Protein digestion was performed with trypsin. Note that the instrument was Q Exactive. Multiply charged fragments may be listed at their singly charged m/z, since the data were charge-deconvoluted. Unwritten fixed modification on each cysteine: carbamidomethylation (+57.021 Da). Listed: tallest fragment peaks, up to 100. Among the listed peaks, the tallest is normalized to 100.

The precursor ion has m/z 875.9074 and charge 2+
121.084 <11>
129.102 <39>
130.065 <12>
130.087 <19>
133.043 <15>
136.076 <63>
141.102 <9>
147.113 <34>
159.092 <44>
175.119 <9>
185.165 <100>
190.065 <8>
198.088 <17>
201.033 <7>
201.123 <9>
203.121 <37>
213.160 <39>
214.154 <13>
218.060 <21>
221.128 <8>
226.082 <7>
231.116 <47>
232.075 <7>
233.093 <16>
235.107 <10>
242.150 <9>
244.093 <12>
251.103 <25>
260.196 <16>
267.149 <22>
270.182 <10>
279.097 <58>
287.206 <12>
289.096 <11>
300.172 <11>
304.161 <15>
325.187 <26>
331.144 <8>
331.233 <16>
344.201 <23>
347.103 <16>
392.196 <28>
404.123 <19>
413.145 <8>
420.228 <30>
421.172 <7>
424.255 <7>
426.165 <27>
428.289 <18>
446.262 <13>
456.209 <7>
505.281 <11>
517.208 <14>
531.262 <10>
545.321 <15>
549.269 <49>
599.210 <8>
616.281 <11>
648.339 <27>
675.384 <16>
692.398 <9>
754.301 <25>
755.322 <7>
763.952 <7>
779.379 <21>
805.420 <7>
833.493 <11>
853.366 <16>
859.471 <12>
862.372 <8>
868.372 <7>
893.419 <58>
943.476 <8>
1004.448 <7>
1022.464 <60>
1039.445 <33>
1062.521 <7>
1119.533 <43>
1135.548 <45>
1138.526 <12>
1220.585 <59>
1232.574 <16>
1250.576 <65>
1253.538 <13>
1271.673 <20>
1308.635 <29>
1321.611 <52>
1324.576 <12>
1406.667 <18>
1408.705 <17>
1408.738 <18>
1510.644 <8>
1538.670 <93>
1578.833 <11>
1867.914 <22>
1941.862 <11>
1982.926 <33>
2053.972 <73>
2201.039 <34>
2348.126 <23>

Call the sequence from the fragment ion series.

The neutral mass calculated from the precursor m/z 875.9074 and charge 2+ is 1749.800 Da.

Series: y; read from: C-terminus; start: water plus a proton (19.018):
y1 147.113: +128.095 = K
y2 260.196: +113.083 = L/I
y3 420.228: +160.032 = C(+57.02)
y4 549.269: +129.041 = E
y5 648.339: +99.070 = V
y6 779.379: +131.040 = M
y7 893.419: +114.040 = N
y8 1022.464: +129.045 = E
y9 1135.548: +113.084 = L/I
y10 1250.576: +115.028 = D
y11 1321.611: +71.035 = A
y13 1538.670: +217.059 = possibly C(+57.02) + G
From the last y ion up to MH+: 212.14 = possibly L/I + V

b series from the N-terminal end, starting value H+ (1.007):
b2 213.160: +212.153 = possibly L/I + V
b3 270.182: +57.022 = G
b(n) 616.281: +346.099 = possibly C(+57.02) + W

From b 270.182, y 1321.611 and the neutral mass: 160.02 = C(+57.02)

These singly charged ions give only part of the sequence: [gap 212.153]GCADLENMVECLK. L stands for leucine or isoleucine, which have the same mass.

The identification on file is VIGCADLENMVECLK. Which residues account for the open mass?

The gap of 212.153 is VI, calculated 212.152.
The peptide's calculated mass is 1749.810 Da.

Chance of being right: 90%
Peak assignments: 147.11 is y1 | 260.20 is y2 | 420.23 is y3 | 549.27 is y4 | 648.34 is y5 | 779.38 is y6 | 893.42 is y7 | 1022.46 is y8 | 1135.55 is y9 | 1250.58 is y10 | 1321.61 is y11 | 1538.67 is y13 | 213.16 is b2 | 270.18 is b3 | 616.28 is b6 | 129.10 is y1-H2O | 130.09 is y1-NH3 | 531.26 is y4-H2O | 1004.45 is y8-H2O | 1232.57 is y10-H2O | 185.17 is a2 | 289.10 is int. GCA | 331.14 is int. IGC | 347.10 is int. CAD | 404.12 is int. GCAD | 133.04 is immonium C(cam)